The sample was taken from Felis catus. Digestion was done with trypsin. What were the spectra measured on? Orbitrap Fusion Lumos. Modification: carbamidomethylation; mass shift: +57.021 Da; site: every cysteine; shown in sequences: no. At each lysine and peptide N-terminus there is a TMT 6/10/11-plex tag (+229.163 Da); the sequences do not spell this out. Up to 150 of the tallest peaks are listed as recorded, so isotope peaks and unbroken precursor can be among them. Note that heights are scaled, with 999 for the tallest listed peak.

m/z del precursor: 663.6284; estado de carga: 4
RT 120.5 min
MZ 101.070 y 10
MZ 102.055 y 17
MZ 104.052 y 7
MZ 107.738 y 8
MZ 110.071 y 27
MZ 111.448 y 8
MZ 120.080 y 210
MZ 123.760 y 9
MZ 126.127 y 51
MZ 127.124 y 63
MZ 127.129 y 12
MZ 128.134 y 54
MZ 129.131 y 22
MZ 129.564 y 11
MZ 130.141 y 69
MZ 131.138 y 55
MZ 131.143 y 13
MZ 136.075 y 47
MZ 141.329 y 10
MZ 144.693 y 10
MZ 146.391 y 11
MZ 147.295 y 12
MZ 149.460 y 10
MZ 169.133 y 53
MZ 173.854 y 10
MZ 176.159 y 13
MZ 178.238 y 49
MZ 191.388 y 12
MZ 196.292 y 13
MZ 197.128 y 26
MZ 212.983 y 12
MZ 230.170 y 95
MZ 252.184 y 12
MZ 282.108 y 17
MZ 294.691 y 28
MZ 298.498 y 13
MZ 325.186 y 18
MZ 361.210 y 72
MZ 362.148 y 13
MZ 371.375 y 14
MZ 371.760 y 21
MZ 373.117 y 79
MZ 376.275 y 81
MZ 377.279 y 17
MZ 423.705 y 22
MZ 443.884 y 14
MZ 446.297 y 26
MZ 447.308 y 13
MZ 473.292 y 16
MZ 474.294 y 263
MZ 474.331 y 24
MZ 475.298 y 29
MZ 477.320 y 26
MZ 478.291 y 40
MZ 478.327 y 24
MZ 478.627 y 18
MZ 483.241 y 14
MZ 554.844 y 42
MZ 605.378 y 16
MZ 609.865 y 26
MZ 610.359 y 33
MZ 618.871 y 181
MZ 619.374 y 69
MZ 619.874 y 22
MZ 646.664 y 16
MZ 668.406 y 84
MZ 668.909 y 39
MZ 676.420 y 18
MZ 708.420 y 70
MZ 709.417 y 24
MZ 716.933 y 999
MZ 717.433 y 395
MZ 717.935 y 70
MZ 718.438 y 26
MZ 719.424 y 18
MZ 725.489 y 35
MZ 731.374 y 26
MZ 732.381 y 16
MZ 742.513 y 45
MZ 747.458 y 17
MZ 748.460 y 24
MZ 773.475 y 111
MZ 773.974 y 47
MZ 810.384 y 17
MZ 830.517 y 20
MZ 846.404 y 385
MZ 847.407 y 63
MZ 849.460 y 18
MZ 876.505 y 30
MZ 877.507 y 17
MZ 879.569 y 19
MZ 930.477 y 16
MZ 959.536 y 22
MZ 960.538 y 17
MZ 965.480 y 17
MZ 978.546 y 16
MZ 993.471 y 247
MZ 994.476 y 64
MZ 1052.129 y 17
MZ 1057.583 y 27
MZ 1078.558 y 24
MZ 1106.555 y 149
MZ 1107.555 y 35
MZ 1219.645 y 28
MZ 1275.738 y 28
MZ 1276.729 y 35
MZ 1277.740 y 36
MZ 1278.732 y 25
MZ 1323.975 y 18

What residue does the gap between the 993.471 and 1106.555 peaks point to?
The residue mass of leucine or isoleucine (L/I) is 113.084, which matches the gap of 113.084.

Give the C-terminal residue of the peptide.
Lysine, i.e. K.

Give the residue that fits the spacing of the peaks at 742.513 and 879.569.
The spacing comes out at 137.056. That corresponds to histidine (H), residue mass 137.059.

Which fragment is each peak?
- 101.070: Q immonium
- 104.052: M immonium
- 110.071: H immonium
- 120.080: F immonium
- 126.127: reporter ion
- 127.124: reporter ion
- 127.129: reporter ion
- 128.134: reporter ion
- 129.131: reporter ion
- 130.141: reporter ion
- 131.138: reporter ion
- 131.143: reporter ion
- 169.133: PV-CO internal
- 197.128: PV internal
- 230.170: intact tag
- 325.186: PVQ internal
- 361.210: b1
- 371.760: y4++
- 373.117: PCD internal
- 376.275: y1
- 377.279: y1 isotope
- 446.297: a2
- 474.294: b2
- 475.298: b2 isotope
- 478.291: y10+++
- 478.627: y10+++ isotope
- 554.844: y7++
- 609.865: y8-H2O++
- 610.359: y8-NH3++
- 618.871: y8++
- 619.374: y8++ isotope
- 619.874: y8++ 2nd isotope
- 668.406: y9++
- 668.909: y9++ isotope
- 708.420: y10-NH3++
- 716.933: y10++
- 717.433: y10++ isotope
- 717.935: y10++ 2nd isotope
- 718.438: y10++ 3rd isotope
- 725.489: y4-NH3
- 731.374: b4
- 732.381: b4 isotope
- 742.513: y4
- 773.475: y11++
- 773.974: y11++ isotope
- 846.404: b5
- 847.407: b5 isotope
- 879.569: y5
- 965.480: a6
- 993.471: b6
- 994.476: b6 isotope
- 1078.558: a7
- 1106.555: b7
- 1107.555: b7 isotope
- 1219.645: b8

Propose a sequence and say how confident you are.
MIPCDFLIPVQTQHPIRK, 99%

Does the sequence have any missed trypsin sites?
Missed cleavages: 1; C-terminal to R17.

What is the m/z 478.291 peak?
Peak m/z 478.291 -> y10+++: the last 10 residues (PVQTQHPIRK), charge 3+.

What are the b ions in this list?
b1, b2, b4, b5, b6, b7 and b8.